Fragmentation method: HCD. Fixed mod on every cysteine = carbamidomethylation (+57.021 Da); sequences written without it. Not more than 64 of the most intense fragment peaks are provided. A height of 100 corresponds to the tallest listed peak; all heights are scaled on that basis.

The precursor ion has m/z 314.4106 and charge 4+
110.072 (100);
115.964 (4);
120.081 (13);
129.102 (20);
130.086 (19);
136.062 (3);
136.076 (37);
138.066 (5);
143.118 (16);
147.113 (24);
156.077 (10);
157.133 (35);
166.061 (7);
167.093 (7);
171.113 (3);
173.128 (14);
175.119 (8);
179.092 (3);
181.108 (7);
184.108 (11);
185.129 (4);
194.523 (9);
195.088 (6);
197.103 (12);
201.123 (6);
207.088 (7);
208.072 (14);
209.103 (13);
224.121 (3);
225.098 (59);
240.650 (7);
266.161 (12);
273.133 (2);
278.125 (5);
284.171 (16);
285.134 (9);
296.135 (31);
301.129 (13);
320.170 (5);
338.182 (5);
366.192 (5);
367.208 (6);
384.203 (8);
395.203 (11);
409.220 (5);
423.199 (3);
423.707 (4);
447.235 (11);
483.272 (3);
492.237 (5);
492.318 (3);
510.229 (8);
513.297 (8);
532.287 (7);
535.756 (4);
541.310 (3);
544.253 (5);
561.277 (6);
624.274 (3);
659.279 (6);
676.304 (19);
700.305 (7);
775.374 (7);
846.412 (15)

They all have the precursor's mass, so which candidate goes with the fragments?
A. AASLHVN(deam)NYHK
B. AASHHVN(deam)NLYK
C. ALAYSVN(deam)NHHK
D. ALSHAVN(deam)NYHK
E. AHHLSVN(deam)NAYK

Option D: ALSHAVN(deam)NYHK.

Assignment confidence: very likely
Peak identities:
110.072	immonium H
129.102	y1-H2O
130.086	y1-NH3
136.076	immonium Y
143.118	int AV-CO
147.113	y1
157.133	a2
171.113	int AV
173.128	int LS-CO
181.108	int HA-CO
185.129	b2
197.103	int SH-CO
201.123	int LS
207.088	int SH-H2O
209.103	int HA
224.121	y3++
225.098	int SH
266.161	y2-H2O
273.133	int YH-CO
278.125	int SHA-H2O
284.171	y2
296.135	int SHA
301.129	int YH
320.170	int LSH-H2O
338.182	int LSH
395.203	y10+++
409.220	b4
423.199	int HAVN(deam)
423.707	y7++
447.235	y3
492.237	y8++
535.756	y9++
544.253	y4-NH3
561.277	y4
659.279	y5-NH3
676.304	y5
775.374	y6
846.412	y7